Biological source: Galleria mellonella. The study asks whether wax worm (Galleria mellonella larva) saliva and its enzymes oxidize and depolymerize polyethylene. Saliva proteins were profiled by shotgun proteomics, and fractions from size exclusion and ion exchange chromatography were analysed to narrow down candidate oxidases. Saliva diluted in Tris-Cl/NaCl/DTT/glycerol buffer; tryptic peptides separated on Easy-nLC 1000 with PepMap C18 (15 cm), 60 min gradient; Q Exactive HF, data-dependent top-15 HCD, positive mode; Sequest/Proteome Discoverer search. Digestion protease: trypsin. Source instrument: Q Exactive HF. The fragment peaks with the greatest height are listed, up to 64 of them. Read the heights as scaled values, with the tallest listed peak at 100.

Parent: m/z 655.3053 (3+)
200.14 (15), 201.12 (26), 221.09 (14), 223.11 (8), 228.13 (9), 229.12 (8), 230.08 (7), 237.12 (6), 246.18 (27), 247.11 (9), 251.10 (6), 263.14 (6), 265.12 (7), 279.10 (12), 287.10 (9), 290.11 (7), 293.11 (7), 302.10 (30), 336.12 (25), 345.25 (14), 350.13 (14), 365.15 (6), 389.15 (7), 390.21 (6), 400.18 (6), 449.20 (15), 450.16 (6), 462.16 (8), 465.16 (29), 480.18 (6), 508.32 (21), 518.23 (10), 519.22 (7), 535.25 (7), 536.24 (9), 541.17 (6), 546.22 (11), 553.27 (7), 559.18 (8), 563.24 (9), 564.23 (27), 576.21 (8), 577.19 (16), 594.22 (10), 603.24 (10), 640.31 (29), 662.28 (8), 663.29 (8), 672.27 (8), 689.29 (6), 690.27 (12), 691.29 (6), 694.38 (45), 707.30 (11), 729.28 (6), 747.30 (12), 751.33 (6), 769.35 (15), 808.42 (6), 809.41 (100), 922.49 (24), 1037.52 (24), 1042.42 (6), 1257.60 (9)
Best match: GSYGDNIGYDIN[Deamidated]GEYVVK - 99%
Formula: C87H126N20O32
Monoisotopic mass: 1962.8847 Da
Cleavages seen: 11 of 17
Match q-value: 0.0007
Species: Galleria mellonella
Stretches of unproven order: G1-G4, G8-Y9, G13-E14, V17-K18
Annotation:
y7 809.41
y6 694.38
int. N[Deamidated]GE 302.10
int. N[Deamidated]GEY 465.16
y2 246.18
int. DI-CO 201.12
int. YGD 336.12
y8 922.49
y9 1037.52
y4 508.32
b6-NH3 577.19
int. NI-CO 200.14
int. IGYD 449.20
int. YG 221.09
y3 345.25
int. GEY 350.13
b7-NH3 690.27
int. YD 279.10
b8-NH3 747.30
b7 707.30
b6 594.22
y11 1257.60
int. NI 228.13
int. GDN 287.10
int. SY-CO 223.11
b5-H2O 462.16
int. DI 229.12
b6-H2O 576.21
int. DN 230.08
int. EY 293.11
b3-H2O 290.11
int. EY-CO 265.12
b7-H2O 689.29
int. GDNI 400.18
int. YGDN 450.16
b5 480.18
b4 365.15
int. YV 263.14
int. SY 251.10
b10 1042.42